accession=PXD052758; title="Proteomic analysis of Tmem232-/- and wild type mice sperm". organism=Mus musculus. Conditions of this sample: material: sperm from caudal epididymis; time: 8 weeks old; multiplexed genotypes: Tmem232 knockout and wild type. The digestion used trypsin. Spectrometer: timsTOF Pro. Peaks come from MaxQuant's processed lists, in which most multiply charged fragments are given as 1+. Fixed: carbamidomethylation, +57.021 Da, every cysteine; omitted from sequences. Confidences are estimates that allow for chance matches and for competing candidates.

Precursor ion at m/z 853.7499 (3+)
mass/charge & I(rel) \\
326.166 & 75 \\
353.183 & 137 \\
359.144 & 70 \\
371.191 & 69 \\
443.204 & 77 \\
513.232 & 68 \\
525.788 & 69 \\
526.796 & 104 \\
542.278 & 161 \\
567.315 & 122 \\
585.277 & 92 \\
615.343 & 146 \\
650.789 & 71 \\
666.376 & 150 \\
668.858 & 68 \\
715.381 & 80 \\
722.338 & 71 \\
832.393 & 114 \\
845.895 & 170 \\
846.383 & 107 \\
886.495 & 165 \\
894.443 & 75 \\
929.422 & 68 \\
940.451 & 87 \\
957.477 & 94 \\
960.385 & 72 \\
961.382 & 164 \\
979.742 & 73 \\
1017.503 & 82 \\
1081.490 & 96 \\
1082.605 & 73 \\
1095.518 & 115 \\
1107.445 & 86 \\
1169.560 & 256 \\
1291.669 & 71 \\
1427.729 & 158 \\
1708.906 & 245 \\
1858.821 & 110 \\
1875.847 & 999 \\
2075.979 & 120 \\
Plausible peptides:
1) SPSVLTVPGLTETAVFSCEAHNDK (90%)
Mass error: -1.7 ppm | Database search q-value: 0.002 | Protein match: Tyrosine-protein kinase Mer (Mertk, Q60805) | Precursor neutral mass: 2558.228 Da | Stretches of unproven order: S1-V4, T6-V7, P8-V15, S17-A20, H21-K24
Explained peaks: 513.23 y4+ | 960.39 y8+ | 1107.45 y9+ | 1875.85 y17+ | 2075.98 y19+ | 371.19 b4+ | 1858.82 y17-NH3+ | 929.42 y17-H2O++ | 353.18 b4-H2O+ | 567.32 b6-H2O+ | 666.38 b7-H2O+